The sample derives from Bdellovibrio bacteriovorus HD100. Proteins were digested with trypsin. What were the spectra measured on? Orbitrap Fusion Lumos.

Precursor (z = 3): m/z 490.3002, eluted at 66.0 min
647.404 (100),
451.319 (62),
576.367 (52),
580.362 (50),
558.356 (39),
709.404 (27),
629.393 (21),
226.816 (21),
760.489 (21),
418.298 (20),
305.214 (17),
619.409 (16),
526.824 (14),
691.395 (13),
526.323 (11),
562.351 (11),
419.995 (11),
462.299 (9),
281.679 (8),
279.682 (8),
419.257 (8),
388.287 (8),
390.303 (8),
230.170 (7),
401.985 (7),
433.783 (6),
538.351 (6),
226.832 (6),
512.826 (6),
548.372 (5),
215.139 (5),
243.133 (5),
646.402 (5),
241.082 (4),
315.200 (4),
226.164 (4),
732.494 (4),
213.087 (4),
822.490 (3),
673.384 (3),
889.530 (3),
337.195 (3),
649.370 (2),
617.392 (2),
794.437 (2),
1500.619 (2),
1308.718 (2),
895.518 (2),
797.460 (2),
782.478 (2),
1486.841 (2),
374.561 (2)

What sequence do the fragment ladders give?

Precursor (3+) at m/z 490.3002: neutral mass 1467.879 Da.

The y ladder begins at 19.018 (water plus a proton) and is read from the C-terminus:
y1 451.319: +432.301 = K(+304.21)
y2 580.362: +129.043 = E
y3 709.404: +129.042 = E
y4 822.490: +113.086 = L/I
Intact peptide (MH+) less the final y ion: 646.40 = possibly R + W, after taking off the terminal +304.21

b series from the N-terminal end, starting value H+ (1.007):
b1 418.298: +417.291 = L/I with the terminal +304.21
b3 576.367: +158.069 = possibly A + S, or G + T
b4 647.404: +71.037 = A
b5 760.489: +113.085 = L/I
b6 889.530: +129.041 = E
Step from the final b ion to the whole peptide (MH+ - H2O): 561.35 = possibly E + K(+304.21)

Combined: [+304.2071]-L<158.069>ALEEK[+304.2071]. These steps give only the mass of each gap. Each L may be isoleucine.

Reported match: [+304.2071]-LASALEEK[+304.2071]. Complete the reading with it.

- AS: calculated 158.069, observed 158.069
Its calculated mass is 1467.879 Da, and the precursor gives 1467.879.

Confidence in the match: 99%
Fragment matches: 215.139 int LE-CO, 226.164 y1(2+), 243.133 int LE, 281.679 y2-H2O(2+), 305.214 intact tag, 390.303 a1, 418.298 b1, 451.319 y1, 548.372 a3, 558.356 b3-H2O, 562.351 y2-H2O, 576.367 b3, 580.362 y2, 619.409 a4, 629.393 b4-H2O, 647.404 b4, 691.395 y3-H2O, 709.404 y3, 732.494 a5, 760.489 b5, 822.490 y4, 889.530 b6